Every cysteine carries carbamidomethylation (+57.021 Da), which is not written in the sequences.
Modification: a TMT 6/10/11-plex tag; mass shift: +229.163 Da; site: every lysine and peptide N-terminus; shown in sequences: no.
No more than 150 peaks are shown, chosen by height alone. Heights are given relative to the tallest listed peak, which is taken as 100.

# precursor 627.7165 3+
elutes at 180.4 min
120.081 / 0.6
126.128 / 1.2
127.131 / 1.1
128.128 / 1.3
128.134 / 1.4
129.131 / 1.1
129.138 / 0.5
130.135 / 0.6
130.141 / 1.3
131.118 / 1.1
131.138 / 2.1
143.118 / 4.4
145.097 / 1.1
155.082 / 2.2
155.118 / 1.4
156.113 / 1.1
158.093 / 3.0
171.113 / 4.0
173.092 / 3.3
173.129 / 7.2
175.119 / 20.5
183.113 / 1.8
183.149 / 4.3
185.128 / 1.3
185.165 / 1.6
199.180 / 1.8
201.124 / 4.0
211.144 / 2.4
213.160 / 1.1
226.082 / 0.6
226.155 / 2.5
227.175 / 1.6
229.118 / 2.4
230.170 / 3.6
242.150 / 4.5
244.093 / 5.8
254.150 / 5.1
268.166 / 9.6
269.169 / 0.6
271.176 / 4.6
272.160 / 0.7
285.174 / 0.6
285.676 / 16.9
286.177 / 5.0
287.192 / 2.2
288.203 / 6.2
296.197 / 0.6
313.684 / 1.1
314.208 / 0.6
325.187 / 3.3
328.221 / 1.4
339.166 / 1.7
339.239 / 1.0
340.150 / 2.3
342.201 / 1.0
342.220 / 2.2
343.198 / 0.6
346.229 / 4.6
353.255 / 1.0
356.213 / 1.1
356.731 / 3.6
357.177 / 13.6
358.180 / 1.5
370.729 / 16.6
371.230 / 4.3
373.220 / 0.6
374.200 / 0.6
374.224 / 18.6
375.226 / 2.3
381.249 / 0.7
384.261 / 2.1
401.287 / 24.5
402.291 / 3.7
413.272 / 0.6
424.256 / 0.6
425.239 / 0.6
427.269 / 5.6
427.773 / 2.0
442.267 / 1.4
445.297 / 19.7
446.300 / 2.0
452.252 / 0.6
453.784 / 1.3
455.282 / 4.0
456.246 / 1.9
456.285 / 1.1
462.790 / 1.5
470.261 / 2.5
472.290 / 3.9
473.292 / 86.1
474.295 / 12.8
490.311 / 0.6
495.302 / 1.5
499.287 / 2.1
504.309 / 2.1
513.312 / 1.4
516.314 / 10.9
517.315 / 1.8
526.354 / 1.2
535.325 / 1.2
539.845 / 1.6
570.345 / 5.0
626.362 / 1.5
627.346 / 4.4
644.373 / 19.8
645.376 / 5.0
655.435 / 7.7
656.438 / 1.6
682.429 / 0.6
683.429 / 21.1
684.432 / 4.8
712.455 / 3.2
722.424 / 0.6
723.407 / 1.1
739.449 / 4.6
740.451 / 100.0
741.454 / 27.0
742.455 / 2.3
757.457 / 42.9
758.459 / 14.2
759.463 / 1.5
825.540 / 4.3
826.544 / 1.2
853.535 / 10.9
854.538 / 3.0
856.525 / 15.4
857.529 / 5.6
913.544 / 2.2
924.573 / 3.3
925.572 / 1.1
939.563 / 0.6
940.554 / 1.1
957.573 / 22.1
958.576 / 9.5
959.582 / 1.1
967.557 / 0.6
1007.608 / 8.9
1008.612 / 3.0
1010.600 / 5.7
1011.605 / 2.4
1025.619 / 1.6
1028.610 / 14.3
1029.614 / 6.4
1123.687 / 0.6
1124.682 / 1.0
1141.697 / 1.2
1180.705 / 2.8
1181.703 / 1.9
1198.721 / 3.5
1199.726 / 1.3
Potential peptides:
  GSVPLGLATVLQDLLR [0.99]
Molecular formula: C82[13C]4H150N21[15N]O24 | Precursor mass error: -1.1 ppm | Intensity explained: 88% | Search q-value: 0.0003 | Protein: Charged multivesicular body protein 7 (CHMP7, Q8WUX9) | Residues: 85-100 | Measured neutral mass: 1880.128 Da
Peak annotations: 126.128 = tag reporter, 127.131 = tag reporter, 128.128 = tag reporter, 128.134 = tag reporter, 129.131 = tag reporter, 129.138 = tag reporter, 130.135 = tag reporter, 130.141 = tag reporter, 131.138 = tag reporter, 143.118 = int(LG-CO), 145.097 = int(AT-CO), 155.082 = int(AT-H2O), 158.093 = y1-NH3, 171.113 = int(LG), 173.092 = int(AT), 173.129 = int(TV-CO), 175.119 = y1, 183.113 = int(TV-H2O), 183.149 = int(PL-CO), 185.128 = int(LA), 185.165 = int(VL-CO), 199.180 = int(LL-CO), 201.124 = int(TV), 211.144 = int(PL), 213.160 = int(VL), 227.175 = int(LL), 229.118 = int(DL), 230.170 = tag ion, 242.150 = int(LQ), 244.093 = int(QD), 254.150 = int(ATV-H2O), 268.166 = int(PLG), 269.169 = int(PLG) 13C, 271.176 = y2-NH3, 272.160 = int(ATV), 286.177 = int(LAT), 287.192 = b1, 288.203 = y2, 296.197 = int(TVL-H2O), 313.684 = y5-H2O++, 314.208 = int(TVL), 342.201 = int(DLL), 343.198 = int(GLAT), 346.229 = a2, 356.213 = b2-H2O, 357.177 = int(LQD), 358.180 = int(LQD) 13C, 374.224 = b2, 375.226 = b2 13C, 381.249 = int(PLGL), 384.261 = y3-NH3, 401.287 = y3, 402.291 = y3 13C, 442.267 = int(TVLQ), 445.297 = a3, 446.300 = a3 13C, 455.282 = b3-H2O, 456.246 = int(VLQD), 456.285 = b3-H2O 13C, 470.261 = int(LQDL), 473.292 = b3, 474.295 = b3 13C, 499.287 = y4-NH3, 516.314 = y4, 517.315 = y4 13C, 570.345 = b4, 644.373 = y5, 645.376 = y5 13C, 655.435 = a5, 656.438 = a5 13C, 683.429 = b5, 684.432 = b5 13C, 712.455 = a6, 739.449 = y6-H2O, 740.451 = b6, 741.454 = b6 13C, 742.455 = b6 13C2, 757.457 = y6, 758.459 = y6 13C, 759.463 = y6 13C2, 825.540 = a7, 826.544 = a7 13C, 853.535 = b7, 854.538 = b7 13C, 856.525 = y7, 857.529 = y7 13C, 924.573 = b8, 925.572 = b8 13C, 939.563 = y8-H2O, 940.554 = y8-NH3, 957.573 = y8, 958.576 = y8 13C, 959.582 = y8 13C2, 1007.608 = b9-H2O, 1008.612 = b9-H2O 13C, 1010.600 = y9-H2O, 1011.605 = y9-H2O 13C, 1025.619 = b9, 1028.610 = y9, 1029.614 = y9 13C, 1123.687 = y10-H2O, 1124.682 = b10, 1141.697 = y10, 1180.705 = y11-H2O, 1181.703 = y11-H2O 13C, 1198.721 = y11, 1199.726 = y11 13C

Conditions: In terms of species, the sample is from Homo sapiens. Sample details: material: lung tissue; clinical group: never-smoker lung adenocarcinoma without EGFR or ALK alteration; extract: tryptic peptides, high-pH reversed-phase fraction, global proteome; fraction: 5. The proteins underwent trypsin digestion. The mass spectrometer used was Q Exactive, with HCD as the fragmentation method.